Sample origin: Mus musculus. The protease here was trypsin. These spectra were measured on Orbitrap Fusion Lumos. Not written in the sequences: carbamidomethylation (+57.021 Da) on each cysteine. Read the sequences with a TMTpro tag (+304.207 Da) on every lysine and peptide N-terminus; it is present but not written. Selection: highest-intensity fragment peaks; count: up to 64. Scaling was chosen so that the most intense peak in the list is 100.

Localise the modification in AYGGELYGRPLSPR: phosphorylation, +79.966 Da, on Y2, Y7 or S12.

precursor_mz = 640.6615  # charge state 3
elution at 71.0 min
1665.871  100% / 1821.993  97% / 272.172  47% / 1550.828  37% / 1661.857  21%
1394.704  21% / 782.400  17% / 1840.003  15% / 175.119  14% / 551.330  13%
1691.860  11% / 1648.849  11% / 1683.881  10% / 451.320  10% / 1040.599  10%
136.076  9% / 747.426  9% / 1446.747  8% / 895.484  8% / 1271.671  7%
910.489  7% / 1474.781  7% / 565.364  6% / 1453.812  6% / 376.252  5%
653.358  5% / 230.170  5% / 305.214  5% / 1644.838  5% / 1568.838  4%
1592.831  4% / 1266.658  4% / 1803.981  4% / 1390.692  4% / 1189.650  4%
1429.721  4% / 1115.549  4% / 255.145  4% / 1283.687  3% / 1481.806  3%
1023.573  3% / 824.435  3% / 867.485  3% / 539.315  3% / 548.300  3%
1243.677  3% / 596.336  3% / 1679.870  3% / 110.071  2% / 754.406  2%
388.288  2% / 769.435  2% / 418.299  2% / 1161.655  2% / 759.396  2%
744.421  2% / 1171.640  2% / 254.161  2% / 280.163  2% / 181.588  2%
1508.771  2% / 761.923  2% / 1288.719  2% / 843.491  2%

Site: S12. Peptide: AYGGELYGRPLS[+79.9663]PR. The modification must be on S12, not on Y7, to fit b9+ at 1271.671 and b11+ at 1481.806. The site that agrees with b5+ at 782.400, b6+ at 895.484 and b9+ at 1271.671 is S12 and not Y2.

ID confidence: confident
Assigned peaks: 175.119 (y1+); 272.172 (y2+); 376.252 (b1+); 539.315 (b2+); 596.336 (b3+); 653.358 (b4+); 782.400 (b5+); 895.484 (b6+); 1271.671 (b9+); 1481.806 (b11+); 254.161 (y2-H2O+); 255.145 (y2-NH3+); 551.330 (y5-H3PO4+); 1040.599 (y9-H3PO4+); 1283.687 (y12-H3PO4+); 1446.747 (y13-H3PO4+); 1550.828 (b12-H3PO4+); 754.406 (a5+); 867.485 (a6+); 1243.677 (a9+); 1453.812 (a11+); 136.076 (immonium Y); 305.214 (intact tag)